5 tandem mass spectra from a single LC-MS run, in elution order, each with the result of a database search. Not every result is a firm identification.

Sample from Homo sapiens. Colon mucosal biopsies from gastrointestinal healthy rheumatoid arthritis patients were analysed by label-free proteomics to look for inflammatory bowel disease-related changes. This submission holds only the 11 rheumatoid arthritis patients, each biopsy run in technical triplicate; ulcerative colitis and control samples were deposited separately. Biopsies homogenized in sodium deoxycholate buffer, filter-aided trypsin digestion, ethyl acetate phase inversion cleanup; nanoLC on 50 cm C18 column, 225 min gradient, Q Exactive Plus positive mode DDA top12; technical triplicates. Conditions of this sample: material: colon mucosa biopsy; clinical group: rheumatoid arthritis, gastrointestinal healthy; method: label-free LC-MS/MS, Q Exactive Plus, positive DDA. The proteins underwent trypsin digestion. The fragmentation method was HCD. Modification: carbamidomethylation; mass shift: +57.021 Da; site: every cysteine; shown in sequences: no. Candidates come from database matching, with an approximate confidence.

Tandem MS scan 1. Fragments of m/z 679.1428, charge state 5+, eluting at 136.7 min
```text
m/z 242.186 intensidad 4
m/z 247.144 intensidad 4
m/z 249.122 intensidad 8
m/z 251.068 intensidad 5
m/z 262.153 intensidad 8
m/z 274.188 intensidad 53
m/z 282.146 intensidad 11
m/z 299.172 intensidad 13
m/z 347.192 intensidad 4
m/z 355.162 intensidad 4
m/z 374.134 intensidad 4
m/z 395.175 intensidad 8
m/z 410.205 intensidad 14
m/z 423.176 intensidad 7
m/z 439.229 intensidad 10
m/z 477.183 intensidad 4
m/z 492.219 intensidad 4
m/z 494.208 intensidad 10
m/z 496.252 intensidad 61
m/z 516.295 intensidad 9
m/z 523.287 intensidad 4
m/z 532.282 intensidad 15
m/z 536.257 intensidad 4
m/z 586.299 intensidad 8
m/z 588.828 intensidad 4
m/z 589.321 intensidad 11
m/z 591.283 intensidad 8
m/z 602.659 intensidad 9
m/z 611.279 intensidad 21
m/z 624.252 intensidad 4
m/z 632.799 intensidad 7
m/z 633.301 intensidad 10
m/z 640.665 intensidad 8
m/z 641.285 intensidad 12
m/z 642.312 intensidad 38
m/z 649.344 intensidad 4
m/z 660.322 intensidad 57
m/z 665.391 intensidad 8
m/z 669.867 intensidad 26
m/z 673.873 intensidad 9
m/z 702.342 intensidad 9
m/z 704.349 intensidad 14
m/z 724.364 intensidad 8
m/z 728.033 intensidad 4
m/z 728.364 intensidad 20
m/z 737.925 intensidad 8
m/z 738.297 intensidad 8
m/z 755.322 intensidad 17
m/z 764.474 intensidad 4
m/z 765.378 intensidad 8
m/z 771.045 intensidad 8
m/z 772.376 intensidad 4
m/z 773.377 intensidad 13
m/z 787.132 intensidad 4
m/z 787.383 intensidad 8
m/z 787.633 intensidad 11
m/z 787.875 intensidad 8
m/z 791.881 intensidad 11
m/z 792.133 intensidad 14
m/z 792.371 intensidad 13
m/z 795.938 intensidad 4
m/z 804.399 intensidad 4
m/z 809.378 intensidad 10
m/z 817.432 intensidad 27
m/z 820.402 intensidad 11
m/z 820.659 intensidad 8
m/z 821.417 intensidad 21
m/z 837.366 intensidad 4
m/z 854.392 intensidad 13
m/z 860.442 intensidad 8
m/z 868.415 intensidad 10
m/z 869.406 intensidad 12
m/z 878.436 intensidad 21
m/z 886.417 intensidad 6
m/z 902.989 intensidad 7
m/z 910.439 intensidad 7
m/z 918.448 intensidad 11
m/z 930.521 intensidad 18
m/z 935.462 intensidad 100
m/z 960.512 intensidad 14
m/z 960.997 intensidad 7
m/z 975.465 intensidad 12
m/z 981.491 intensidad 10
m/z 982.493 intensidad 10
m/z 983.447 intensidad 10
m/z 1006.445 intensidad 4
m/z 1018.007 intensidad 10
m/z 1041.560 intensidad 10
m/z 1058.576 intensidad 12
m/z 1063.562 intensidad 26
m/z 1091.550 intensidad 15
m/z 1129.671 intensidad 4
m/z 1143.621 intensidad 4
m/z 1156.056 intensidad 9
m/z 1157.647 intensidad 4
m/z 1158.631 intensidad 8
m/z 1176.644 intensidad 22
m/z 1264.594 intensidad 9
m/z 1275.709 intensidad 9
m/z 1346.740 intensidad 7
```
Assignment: ILNNGHAFNVEFDDSQDKAVLKGGPLDGTYR with an M+1 precursor
Probability: 90%
Protein: Carbonic anhydrase 2 (CA2, P00918); Protein positions: 59-89; Residues whose order the peaks leave open: I1-H6, A7-N9, S15-D17, T29-R31
Peaks accounted for:
m/z 423.176: internal NNGH
m/z 439.229: y3
m/z 496.252: y4
m/z 532.282: y10^2
m/z 588.828: y11^2
m/z 611.279: y5
m/z 640.665: y18^3
m/z 649.344: b6
m/z 673.873: y13^2
m/z 724.364: y6
m/z 728.033: y20^3
m/z 728.364: y20^3 M+1
m/z 737.925: y14^2
m/z 771.045: y21^3
m/z 804.399: y7-NH3
m/z 821.417: y7
m/z 860.442: y8-H2O
m/z 878.436: y8
m/z 902.989: y17^2
m/z 918.448: y9-NH3
m/z 935.462: y9
m/z 960.512: y18^2
m/z 981.491: b9
m/z 982.493: b9 M+1
m/z 1018.007: y19^2
m/z 1063.562: y10
m/z 1091.550: y20^2
m/z 1156.056: y21^2
m/z 1158.631: y11-H2O
m/z 1176.644: y11
m/z 1275.709: y12
m/z 1346.740: y13

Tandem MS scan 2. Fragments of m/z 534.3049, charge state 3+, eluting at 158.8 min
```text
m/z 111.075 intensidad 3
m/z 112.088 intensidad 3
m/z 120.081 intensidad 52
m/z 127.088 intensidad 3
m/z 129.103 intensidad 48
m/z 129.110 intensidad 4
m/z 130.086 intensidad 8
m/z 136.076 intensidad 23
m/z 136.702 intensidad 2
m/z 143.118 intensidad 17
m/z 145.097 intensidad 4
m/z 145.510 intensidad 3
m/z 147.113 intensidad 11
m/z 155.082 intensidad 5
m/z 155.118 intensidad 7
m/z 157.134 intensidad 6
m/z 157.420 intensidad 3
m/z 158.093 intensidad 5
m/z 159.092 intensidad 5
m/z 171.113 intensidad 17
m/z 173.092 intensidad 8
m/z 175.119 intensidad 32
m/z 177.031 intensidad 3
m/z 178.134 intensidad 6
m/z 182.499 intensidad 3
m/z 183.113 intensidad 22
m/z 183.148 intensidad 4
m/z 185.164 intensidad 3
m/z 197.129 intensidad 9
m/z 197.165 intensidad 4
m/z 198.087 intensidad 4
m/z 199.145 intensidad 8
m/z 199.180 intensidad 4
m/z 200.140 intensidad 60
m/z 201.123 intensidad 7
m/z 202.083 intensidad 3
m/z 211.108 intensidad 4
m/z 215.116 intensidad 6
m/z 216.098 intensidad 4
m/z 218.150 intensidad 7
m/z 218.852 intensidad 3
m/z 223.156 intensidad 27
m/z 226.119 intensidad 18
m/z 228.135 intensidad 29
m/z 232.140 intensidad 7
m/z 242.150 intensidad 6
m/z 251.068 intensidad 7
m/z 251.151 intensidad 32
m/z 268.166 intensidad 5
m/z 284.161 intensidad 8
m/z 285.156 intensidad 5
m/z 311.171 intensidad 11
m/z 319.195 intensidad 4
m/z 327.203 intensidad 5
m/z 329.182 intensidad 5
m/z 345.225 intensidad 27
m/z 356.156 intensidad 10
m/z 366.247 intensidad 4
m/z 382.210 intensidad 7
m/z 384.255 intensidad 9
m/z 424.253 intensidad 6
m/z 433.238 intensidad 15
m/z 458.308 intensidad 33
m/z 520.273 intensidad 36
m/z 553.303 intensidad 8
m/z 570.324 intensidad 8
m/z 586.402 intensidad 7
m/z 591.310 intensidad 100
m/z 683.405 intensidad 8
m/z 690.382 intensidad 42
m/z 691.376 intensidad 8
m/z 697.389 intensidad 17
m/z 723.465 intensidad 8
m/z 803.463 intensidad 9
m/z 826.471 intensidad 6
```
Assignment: NLTALGLN[Deamidated]LVASGGTAK
Probability: 80%
Other contenders: NLTALGLNLVASGGTAK with an M+1 precursor, 20%
Protein: Bifunctional purine biosynthesis protein ATIC (ATIC, P31939); Protein positions: 23-39
Peaks accounted for for the leading candidate:
m/z 129.103: y1-H2O
m/z 130.086: y1-NH3
m/z 147.113: y1
m/z 198.087: internal ASG-H2O
m/z 200.140: a2
m/z 201.123: y2-NH3
m/z 202.083: internal SGG
m/z 211.108: b2-NH3
m/z 216.098: internal ASG
m/z 218.150: y2
m/z 228.135: b2
m/z 242.150: internal ALG
m/z 311.171: b3-H2O
m/z 319.195: y3
m/z 329.182: b3
m/z 382.210: b4-H2O
m/z 433.238: y5
m/z 520.273: y6
m/z 553.303: b6-NH3
m/z 570.324: b6
m/z 591.310: y7
m/z 683.405: b7
m/z 690.382: y8
m/z 803.463: y9

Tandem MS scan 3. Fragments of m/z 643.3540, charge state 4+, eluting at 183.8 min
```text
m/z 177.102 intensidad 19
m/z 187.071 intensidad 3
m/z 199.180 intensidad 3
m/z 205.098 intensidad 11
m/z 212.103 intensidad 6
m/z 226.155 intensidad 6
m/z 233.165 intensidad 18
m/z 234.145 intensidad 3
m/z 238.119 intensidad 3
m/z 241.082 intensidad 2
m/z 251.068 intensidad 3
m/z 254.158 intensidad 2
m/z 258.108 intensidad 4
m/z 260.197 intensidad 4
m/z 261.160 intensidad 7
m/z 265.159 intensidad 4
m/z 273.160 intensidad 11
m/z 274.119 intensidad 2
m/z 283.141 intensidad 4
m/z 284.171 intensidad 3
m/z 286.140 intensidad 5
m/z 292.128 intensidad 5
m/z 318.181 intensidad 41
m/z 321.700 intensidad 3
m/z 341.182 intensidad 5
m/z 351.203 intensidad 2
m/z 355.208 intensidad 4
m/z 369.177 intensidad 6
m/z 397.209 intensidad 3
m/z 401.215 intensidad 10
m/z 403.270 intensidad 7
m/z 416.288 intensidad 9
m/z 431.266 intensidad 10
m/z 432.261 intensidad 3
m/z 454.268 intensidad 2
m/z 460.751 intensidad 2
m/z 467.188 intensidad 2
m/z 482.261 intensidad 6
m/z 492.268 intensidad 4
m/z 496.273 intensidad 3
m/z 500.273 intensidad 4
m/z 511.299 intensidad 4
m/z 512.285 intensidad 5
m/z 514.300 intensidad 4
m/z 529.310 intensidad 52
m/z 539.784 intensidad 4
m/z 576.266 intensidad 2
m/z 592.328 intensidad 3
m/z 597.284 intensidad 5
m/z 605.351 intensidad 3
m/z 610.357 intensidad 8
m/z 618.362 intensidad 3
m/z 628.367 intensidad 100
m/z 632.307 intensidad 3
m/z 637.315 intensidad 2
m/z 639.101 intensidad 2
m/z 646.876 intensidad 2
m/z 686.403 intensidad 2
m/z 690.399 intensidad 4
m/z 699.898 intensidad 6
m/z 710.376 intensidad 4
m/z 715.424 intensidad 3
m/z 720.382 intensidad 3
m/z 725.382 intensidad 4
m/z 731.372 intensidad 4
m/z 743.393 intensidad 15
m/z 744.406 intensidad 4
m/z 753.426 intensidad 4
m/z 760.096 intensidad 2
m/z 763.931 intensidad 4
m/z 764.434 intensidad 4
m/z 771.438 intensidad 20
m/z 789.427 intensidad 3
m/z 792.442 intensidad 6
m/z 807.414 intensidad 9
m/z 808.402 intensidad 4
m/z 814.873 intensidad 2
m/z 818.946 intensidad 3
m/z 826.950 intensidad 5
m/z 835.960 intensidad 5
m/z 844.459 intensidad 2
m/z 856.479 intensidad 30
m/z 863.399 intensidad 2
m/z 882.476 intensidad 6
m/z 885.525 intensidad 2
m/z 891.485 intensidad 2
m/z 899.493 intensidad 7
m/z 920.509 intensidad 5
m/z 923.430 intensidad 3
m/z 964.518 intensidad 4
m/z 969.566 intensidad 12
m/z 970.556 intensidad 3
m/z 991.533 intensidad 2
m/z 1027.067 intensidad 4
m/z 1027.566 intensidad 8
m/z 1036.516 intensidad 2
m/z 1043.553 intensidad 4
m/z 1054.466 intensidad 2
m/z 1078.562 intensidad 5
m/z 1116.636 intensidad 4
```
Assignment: GFSPKDVLVRWLQGSQELPREK with an M+1 precursor
Probability: 90%
Residues whose order the peaks leave open: G1-F2, P4-K5, V9-L12, R20-K22
Peaks accounted for:
m/z 177.102: a2
m/z 205.098: b2
m/z 265.159: y4^2
m/z 274.119: b3-H2O
m/z 292.128: b3
m/z 321.700: y5^2
m/z 341.182: internal PKD
m/z 432.261: y3
m/z 511.299: y4-H2O
m/z 512.285: y4-NH3
m/z 529.310: y4
m/z 632.307: b6
m/z 699.898: b12^2
m/z 731.372: b7
m/z 753.426: y6-H2O
m/z 760.096: y19^3
m/z 763.931: b13^2
m/z 764.434: b13^2 M+1
m/z 771.438: y6
m/z 792.442: b14^2
m/z 826.950: b15-H2O^2
m/z 835.960: b15^2
m/z 844.459: b8
m/z 882.476: y7-NH3
m/z 891.485: b16-NH3^2
m/z 899.493: y7
m/z 964.518: b17^2
m/z 969.566: y16^2
m/z 1027.067: y17^2
m/z 1027.566: y17^2 M+1
m/z 1043.553: y9

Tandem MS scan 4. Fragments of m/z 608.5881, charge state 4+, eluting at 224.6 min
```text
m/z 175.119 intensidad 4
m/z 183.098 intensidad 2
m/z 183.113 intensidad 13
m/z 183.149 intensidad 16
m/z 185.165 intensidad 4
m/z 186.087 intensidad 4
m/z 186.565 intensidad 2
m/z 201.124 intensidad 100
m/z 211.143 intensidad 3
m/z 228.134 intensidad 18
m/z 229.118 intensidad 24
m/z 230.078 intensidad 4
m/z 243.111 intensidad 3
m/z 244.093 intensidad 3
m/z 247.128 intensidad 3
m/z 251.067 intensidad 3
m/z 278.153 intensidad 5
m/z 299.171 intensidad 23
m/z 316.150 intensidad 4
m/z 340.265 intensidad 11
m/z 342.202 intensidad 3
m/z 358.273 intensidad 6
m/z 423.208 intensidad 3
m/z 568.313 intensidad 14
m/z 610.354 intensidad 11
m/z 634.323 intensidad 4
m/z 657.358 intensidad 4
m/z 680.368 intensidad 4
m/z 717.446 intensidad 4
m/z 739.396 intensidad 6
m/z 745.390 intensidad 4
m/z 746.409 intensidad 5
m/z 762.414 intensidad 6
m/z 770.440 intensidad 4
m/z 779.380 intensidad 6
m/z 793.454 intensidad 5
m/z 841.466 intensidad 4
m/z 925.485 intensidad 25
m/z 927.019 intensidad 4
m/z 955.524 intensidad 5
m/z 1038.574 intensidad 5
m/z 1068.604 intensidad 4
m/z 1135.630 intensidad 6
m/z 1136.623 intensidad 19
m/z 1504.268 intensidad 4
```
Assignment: DLLNALKSVINDPIYKENIMK
Probability: 90%
Protein: UDP-glucuronosyltransferase 2B17 (UGT2B17, O75795); Protein positions: 425-445; Residues whose order the peaks leave open: D1-L2, N4-V9, I10-D12, E17-I19, M20-K21
Peaks accounted for:
m/z 183.149: internal PI-CO
m/z 186.087: internal NA
m/z 201.124: a2
m/z 211.143: internal PI
m/z 228.134: internal LN
m/z 229.118: b2
m/z 230.078: internal ND
m/z 244.093: internal EN
m/z 278.153: y2
m/z 299.171: internal LNA
m/z 342.202: b3
m/z 568.313: y9^2
m/z 634.323: y5
m/z 739.396: y12^2
m/z 745.390: y6-NH3
m/z 762.414: y6
m/z 925.485: y7
m/z 955.524: b17-NH3^2
m/z 1038.574: y8
m/z 1068.604: b19-H2O^2
m/z 1135.630: y9

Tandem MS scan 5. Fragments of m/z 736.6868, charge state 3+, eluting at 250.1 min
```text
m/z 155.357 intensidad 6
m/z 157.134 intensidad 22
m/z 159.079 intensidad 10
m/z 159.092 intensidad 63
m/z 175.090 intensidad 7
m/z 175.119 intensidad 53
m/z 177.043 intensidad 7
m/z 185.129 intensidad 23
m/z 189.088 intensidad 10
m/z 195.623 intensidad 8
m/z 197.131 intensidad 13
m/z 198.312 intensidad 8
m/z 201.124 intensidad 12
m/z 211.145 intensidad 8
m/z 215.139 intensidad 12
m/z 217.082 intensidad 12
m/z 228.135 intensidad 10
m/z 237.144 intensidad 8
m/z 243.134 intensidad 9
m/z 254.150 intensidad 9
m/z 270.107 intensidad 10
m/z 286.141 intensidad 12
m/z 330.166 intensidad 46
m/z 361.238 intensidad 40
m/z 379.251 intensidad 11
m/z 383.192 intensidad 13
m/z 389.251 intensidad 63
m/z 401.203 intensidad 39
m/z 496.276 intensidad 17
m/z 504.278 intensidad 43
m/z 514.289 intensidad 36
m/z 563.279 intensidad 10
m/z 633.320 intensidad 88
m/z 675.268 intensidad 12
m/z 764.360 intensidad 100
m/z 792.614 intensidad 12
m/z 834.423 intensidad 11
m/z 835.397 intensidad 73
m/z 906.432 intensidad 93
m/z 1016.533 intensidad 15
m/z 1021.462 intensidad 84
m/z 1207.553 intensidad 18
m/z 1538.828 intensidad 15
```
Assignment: LASEILMQNWDAAMEDLTR with an M+1 precursor
Probability: 50%
Other contenders: LASEILMQN[Deamidated]WDAAMEDLTR, 20%; LASEILMQ[Deamidated]NWDAAMEDLTR, 20%
Protein: Eukaryotic translation initiation factor 3 subunit E (EIF3E, P60228); Protein positions: 173-191
Peaks accounted for for the leading candidate:
m/z 157.134: a2
m/z 159.092: W immonium
m/z 175.119: y1
m/z 185.129: b2
m/z 189.088: internal SE-CO
m/z 215.139: internal LT
m/z 217.082: internal SE
m/z 243.134: internal EI
m/z 254.150: b3-H2O
m/z 330.166: internal SEI
m/z 383.192: b4-H2O
m/z 389.251: y3
m/z 401.203: b4
m/z 496.276: b5-H2O
m/z 504.278: y4
m/z 514.289: b5
m/z 633.320: y5
m/z 764.360: y6
m/z 835.397: y7
m/z 906.432: y8
m/z 1021.462: y9